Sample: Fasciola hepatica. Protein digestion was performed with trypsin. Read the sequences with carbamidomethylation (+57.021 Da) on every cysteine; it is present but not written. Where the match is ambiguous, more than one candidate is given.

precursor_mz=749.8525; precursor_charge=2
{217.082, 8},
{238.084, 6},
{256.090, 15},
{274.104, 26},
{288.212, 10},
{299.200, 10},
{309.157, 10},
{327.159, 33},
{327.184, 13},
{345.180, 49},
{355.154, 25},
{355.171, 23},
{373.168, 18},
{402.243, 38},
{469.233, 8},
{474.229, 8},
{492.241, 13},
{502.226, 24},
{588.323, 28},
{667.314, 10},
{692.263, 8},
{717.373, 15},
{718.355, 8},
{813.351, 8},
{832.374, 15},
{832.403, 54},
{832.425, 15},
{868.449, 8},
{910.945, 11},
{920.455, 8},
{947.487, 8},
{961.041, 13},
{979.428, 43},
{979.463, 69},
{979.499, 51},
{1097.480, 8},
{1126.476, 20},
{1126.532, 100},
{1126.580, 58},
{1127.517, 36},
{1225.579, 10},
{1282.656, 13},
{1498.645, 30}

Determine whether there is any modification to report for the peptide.
No.

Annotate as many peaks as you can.
402.24 is y3 +NLR, 588.32 is y4 +W, 717.37 is y5 +E, 832.40 is y6 +D, 979.46 is y7 +F, 1126.53 is y8 +F, 1225.58 is y9 +V, 217.08 is b2 +ES, 274.10 is b3 +G, 373.17 is b4 +V, 667.31 is b6 +FF, 256.09 is b3-H2O, 502.23 is b5-H2O

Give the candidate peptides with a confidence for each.
ESGVFFDEWNLR
Chance of being right: 0.99

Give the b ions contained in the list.
b2, b3, b4 and b6.